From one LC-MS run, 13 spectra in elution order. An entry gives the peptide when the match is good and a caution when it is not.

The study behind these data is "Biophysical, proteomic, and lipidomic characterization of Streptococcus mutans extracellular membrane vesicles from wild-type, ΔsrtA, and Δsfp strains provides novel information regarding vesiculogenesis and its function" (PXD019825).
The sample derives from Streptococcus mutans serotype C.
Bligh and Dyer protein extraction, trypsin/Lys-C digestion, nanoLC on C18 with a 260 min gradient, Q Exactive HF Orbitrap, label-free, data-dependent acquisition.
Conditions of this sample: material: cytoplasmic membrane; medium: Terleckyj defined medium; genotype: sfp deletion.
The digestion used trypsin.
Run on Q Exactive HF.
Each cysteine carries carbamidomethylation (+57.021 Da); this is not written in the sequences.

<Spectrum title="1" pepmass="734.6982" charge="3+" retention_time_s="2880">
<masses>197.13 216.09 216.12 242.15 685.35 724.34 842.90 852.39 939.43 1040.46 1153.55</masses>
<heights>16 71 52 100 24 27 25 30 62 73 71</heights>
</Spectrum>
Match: GALLYSN(+0.98)NSKLTSQANSNYR 0.45; else GALLYSNN(+0.98)SKLTSQANSNYR 0.45
Peak annotations, taking the likeliest candidate: 242.15 = b3, 724.34 = y6, 842.90 = y15^2, 852.39 = y7, 939.43 = y8, 1040.46 = y9, 1153.55 = y10

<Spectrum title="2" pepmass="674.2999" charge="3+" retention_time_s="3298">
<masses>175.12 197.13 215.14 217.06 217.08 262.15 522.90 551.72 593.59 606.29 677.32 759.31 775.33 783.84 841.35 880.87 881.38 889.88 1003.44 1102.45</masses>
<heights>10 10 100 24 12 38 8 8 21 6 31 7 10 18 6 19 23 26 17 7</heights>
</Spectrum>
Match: EIPDGGQVAIPNDATNESR, carrying a calcium ion in place of two protons (+37.947 Da) at an undetermined site 0.40
Peak annotations: 175.12 = y1, 215.14 = a2, 217.08 = int. ES, 262.15 = y2, 593.59 = y17^3, 606.29 = y5, 677.32 = y6, 775.33 = y15-17^2, 783.84 = y15^2, 841.35 = y16^2, 880.87 = y17-18^2, 881.38 = y17-17^2, 889.88 = y17^2

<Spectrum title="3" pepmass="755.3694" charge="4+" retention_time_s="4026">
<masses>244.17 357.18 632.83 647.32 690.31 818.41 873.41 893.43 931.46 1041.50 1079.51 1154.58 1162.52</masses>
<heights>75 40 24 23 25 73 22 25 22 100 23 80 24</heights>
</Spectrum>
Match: ISGSSIGEKN(+0.98)GMIYATDTLNFKQGEGGSR 0.35; else ISGSSIGEKNGMIYATDTLNFKQGEGGSR with an M+1 precursor 0.20
Peak annotations, taking the likeliest candidate: 647.32 = y12^2, 690.31 = y7, 818.41 = y8, 1079.51 = y10

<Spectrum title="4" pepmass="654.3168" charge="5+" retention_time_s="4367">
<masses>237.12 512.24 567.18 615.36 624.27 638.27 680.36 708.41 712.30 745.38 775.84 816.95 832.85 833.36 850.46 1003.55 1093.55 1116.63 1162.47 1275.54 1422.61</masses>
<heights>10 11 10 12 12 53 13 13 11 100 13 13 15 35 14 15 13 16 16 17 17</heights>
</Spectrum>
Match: MGHSERYEN(+0.98)GLFQNIPGNKDQGLFESAVK with an M+1 precursor 0.90
Backbone bonds with an ion: 9 of 28
Peak annotations: 512.24 = int. PGNKD, 638.27 = b11^2, 680.36 = y6, 745.38 = y14^2, 775.84 = b13^2, 832.85 = b14^2, 850.46 = y8, 1093.55 = y10, 1162.47 = b10, 1275.54 = b11, 1422.61 = b12

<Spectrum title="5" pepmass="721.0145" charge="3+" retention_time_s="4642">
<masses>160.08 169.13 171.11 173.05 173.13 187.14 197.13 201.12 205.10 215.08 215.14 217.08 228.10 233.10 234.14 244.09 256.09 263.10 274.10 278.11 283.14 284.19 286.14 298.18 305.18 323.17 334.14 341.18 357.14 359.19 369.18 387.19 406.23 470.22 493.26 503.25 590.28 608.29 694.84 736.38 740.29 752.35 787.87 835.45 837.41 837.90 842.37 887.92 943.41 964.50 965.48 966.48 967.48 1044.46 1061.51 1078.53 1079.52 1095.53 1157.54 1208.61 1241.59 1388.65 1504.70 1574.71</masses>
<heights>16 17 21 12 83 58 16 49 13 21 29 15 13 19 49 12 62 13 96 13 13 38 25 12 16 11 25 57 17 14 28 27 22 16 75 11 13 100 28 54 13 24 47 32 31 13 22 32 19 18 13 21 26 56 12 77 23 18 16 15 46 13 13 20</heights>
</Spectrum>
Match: GDTITVADFYNEVKN(+0.98)STASK 0.99
Backbone bonds with an ion: 17 of 19
Peak annotations: 171.11 = int. VA, 173.05 = b2, 173.13 = int. TV-28, 187.14 = int. TI-28, 197.13 = int. TI-18, 201.12 = int. TV, 215.14 = int. TI, 217.08 = int. DT, 234.14 = y2, 244.09 = int. NE, 256.09 = b3-18, 263.10 = int. DF, 274.10 = b3, 278.11 = int. YN, 286.14 = int. VAD, 305.18 = y3, 334.14 = int. ADF, 359.19 = a4, 369.18 = b4-18, 387.19 = b4, 406.23 = y4, 470.22 = b5-18, 493.26 = y5, 590.28 = y6-18, 608.29 = y6, 694.84 = y12^2, 736.38 = y7, 752.35 = y13^2, 787.87 = y14^2, 835.45 = y8, 837.41 = y15^2, 887.92 = y16^2, 964.50 = y9, 1061.51 = y10-17, 1078.53 = y10, 1241.59 = y11, 1388.65 = y12, 1574.71 = y14

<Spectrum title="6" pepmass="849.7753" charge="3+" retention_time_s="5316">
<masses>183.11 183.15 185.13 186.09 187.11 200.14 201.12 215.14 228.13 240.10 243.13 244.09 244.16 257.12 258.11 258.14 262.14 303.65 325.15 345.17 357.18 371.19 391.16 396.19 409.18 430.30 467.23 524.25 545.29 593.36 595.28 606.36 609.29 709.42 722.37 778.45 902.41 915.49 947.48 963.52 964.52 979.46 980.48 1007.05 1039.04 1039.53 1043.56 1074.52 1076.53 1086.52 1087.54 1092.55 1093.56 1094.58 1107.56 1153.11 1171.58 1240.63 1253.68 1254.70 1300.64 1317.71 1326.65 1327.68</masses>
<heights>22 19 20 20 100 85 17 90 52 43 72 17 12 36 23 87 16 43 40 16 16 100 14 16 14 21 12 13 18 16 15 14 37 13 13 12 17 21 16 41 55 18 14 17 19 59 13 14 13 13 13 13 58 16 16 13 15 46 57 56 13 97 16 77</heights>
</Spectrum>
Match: IEQVN(+0.98)AALDQFPLKEQISLM(+15.99)DK 0.50; else IEQVNAALDQFPLKEQISLM(+15.99)DK with an M+1 precursor 0.25; else IEQVNAALDQ(+0.98)FPLKEQISLM(+15.99)DK 0.15
Peak annotations, taking the likeliest candidate: 215.14 = a2, 243.13 = b2, 262.14 = y2, 345.17 = y3-64, 357.18 = int. EQV, 371.19 = b3, 391.16 = y3-18, 409.18 = y3, 545.29 = y9-18^2, 609.29 = y5, 722.37 = y6, 979.46 = y8, 1039.53 = y18^2, 1107.56 = y9, 1153.11 = y20^2, 1317.71 = y11, 1327.68 = b12

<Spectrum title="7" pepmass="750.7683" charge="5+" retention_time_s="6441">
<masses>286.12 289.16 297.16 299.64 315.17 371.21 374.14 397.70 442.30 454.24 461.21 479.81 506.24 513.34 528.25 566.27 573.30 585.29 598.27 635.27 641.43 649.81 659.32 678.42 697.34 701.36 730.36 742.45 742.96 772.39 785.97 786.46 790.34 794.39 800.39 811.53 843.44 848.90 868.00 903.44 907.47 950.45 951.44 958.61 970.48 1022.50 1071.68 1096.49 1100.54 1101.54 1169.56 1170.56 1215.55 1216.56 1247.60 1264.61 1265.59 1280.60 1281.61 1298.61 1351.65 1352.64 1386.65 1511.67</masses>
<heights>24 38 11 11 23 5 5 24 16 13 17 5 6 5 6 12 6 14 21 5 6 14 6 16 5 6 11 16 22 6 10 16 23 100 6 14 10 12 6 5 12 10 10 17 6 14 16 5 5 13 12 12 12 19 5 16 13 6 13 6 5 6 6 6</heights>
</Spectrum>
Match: TEEQFFGKELAACKIDAIPGMIEFDIPVHGDNR with an M+2 precursor 0.99
Backbone bonds with an ion: 17 of 32
Peak annotations: 286.12 = int. PGM, 289.16 = y2, 297.16 = int. GKE-18, 299.64 = y5^2, 315.17 = int. GKE, 397.70 = y7^2, 454.24 = y8^2, 461.21 = y4, 506.24 = int. PVHGD, 528.25 = int. PGMIE, 566.27 = y15^3, 585.29 = y10^2, 598.27 = y5, 635.27 = b5, 649.81 = y11^2, 697.34 = y6, 794.39 = y7, 800.39 = y14^2, 848.90 = y15^2, 907.47 = y8, 970.48 = y26^3, 1022.50 = y9, 1096.49 = b9, 1169.56 = y10, 1170.56 = y10 13C, 1280.60 = b11, 1281.61 = b23-17^2, 1298.61 = y11, 1351.65 = b12, 1352.64 = b12 13C, 1511.67 = b13

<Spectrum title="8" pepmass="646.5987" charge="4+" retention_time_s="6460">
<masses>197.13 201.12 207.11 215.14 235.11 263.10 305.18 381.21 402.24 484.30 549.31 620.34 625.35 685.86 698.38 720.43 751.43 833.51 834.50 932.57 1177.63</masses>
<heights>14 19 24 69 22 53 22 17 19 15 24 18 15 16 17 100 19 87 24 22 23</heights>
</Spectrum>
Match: ELGVKLELSSMSFDNVLSSLKTGK with an M+1 precursor 0.60
Peak annotations: 201.12 = int. LS, 207.11 = int. SF-28, 215.14 = a2, 235.11 = int. SF, 263.10 = int. FD, 305.18 = y3, 381.21 = b4-18, 698.38 = y13^2, 720.43 = y7, 751.43 = b7-18, 833.51 = y8, 932.57 = y9

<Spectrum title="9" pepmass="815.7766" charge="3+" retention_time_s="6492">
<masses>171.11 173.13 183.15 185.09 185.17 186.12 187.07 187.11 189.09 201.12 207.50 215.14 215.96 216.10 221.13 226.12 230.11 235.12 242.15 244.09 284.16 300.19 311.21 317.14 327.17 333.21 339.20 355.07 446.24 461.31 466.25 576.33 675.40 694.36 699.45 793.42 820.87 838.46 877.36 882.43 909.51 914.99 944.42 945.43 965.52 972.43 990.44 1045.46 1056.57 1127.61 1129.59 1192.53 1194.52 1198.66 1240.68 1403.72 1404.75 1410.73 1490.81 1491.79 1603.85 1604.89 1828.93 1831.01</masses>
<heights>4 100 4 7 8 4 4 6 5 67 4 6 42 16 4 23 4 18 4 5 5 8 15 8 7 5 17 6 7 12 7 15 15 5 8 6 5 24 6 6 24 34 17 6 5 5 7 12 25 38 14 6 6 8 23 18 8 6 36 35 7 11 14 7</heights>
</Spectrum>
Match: SIVSQTPGAISYLAFAYVDKSVK with an M+1 precursor 0.98
Backbone bonds with an ion: 15 of 22
Peak annotations: 173.13 = a2, 187.11 = int. VS, 201.12 = b2, 216.10 = int. SQ, 226.12 = int. PGA, 230.11 = int. QT, 242.15 = int. GAI, 300.19 = b3, 317.14 = int. SQT, 327.17 = int. QTP, 333.21 = y3, 339.20 = int. PGAI, 461.31 = y4, 576.33 = y5, 675.40 = y6, 793.42 = y14-18^2, 838.46 = y7, 909.51 = y8, 914.99 = y17^2, 965.52 = y18^2, 1056.57 = y9, 1127.61 = y10, 1240.68 = y11, 1490.81 = y13, 1603.85 = y14

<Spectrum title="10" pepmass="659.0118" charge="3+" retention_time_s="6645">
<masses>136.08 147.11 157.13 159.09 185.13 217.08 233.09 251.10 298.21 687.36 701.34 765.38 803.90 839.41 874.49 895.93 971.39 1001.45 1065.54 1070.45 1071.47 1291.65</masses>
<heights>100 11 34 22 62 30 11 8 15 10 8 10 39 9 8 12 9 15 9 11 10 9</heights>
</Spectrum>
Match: LALAPSMPGQVIALELGEK + a calcium ion in place of two protons (+37.947 Da) (site open) 0.40
Peak annotations: 147.11 = y1, 157.13 = a2, 185.13 = b2, 298.21 = b3, 803.90 = y15^2, 839.41 = y16^2, 1291.65 = y12

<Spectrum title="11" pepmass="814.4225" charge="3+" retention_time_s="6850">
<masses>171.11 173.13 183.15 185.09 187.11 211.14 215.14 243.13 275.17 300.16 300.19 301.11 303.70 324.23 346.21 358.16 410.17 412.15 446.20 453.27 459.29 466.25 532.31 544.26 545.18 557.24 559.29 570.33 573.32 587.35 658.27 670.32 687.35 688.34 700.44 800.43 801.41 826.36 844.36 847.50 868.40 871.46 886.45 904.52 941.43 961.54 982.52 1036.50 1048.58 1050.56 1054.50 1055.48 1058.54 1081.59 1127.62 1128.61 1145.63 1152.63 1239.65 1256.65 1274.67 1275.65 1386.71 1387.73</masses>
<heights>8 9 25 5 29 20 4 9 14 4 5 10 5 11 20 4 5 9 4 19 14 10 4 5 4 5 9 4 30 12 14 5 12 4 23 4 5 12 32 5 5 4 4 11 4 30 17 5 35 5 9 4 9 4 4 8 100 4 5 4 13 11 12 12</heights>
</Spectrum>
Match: SVLDEN(+0.98)GQPLLEPSGGFLQIAGAK 0.85; else SVLDENGQ(+0.98)PLLEPSGGFLQIAGAK 0.15
Backbone bonds with an ion: 17 of 23
Peak annotations, taking the likeliest candidate: 183.15 = int. PL-28, 185.09 = int. PS, 187.11 = b2, 211.14 = int. PL, 215.14 = int. LE-28, 243.13 = int. LE, 275.17 = y3, 300.19 = b3, 301.11 = int. N(+0.98)GQ, 324.23 = int. PLL, 346.21 = y4, 358.16 = int. LDE, 453.27 = int. PLLE, 459.29 = y5, 544.26 = b5, 559.29 = int. PSGGFL, 570.33 = y6-17, 573.32 = y12^2, 587.35 = y6, 700.44 = y7, 826.36 = b8-18, 844.36 = b8, 847.50 = y8, 904.52 = y9, 941.43 = b9, 961.54 = y10, 1036.50 = b10-18, 1048.58 = y11, 1054.50 = b10, 1127.62 = y12-18, 1128.61 = y12-17, 1145.63 = y12, 1256.65 = y13-18, 1274.67 = y13

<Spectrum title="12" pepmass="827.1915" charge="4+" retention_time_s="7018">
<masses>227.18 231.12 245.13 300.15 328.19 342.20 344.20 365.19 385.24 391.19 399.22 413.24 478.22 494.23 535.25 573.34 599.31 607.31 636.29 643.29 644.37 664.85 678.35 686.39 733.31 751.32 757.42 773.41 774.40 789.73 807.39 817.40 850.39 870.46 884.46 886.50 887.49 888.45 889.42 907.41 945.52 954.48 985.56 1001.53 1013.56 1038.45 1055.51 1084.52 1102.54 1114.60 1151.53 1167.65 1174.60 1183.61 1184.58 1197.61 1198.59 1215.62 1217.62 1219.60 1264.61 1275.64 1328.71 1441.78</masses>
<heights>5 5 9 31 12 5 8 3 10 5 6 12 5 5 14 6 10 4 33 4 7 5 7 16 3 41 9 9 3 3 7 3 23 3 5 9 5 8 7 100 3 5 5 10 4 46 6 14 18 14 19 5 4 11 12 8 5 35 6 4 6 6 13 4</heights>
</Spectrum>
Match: LADIIMVLAPDEIQKDIYKDEIAPNLSAGK, carrying a sodium ion in place of a proton (+21.982 Da) at an undetermined site 0.40; else GIKEGAANSILIKVNQIGTLTETFEAIEM(+15.99)AK 0.05
Peak annotations, taking the likeliest candidate: 300.15 = b3, 385.24 = a4, 413.24 = b4, 686.39 = y7, 757.42 = y8, 1174.60 = b11, 1183.61 = y21^2, 1275.64 = y23^2

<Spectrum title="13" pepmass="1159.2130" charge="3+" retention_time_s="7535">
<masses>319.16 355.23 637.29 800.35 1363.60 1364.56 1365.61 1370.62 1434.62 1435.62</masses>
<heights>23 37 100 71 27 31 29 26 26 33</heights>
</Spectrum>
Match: ILQLDDLDITNLEQSNDVASSM(+15.99)ELYGNFGDK with an M+2 precursor 0.40; else ILQLDDLDITN(+0.98)LEQSNDVASSM(+15.99)ELYGNFGDK with an M+1 precursor 0.10; else ILQLDDLDITNLEQSN(+0.98)DVASSM(+15.99)ELYGNFGDK with an M+1 precursor 0.05
Peak annotations, taking the likeliest candidate: 319.16 = y3, 355.23 = b3, 637.29 = y6, 800.35 = y7, 1363.60 = y12, 1370.62 = y13-64, 1434.62 = y13, 1435.62 = y13 13C